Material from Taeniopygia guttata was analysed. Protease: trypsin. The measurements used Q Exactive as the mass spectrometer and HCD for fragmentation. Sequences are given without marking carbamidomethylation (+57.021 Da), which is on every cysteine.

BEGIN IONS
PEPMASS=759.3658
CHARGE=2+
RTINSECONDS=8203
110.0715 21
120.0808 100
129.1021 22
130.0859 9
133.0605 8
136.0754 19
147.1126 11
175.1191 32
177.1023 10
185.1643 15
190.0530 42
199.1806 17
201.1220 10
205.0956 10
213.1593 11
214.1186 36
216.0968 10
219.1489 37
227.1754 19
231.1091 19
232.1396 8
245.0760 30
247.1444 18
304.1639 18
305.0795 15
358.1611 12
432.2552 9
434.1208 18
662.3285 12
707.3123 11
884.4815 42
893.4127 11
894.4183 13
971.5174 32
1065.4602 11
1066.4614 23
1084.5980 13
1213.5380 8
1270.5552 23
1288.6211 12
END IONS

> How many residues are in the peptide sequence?
Its length is 12 residues.

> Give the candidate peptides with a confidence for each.
1. (+42.01)-M(+15.99)DELSPEEIQLR [90%]

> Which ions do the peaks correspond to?
mz,ion
175.1191,y1
884.4815,y7
971.5174,y8
1084.5980,y9
190.0530,b1
305.0795,b2
434.1208,b3
358.1611,internal DEL
Looks chimeric with: VFGFGDSVCDSLGR, charge 2, m/z 758.35; its peaks: y2 232.1396, b2 247.1444, b3 304.1639, y4 432.2552, y6 707.3123, y8 893.4127, y10 1065.4602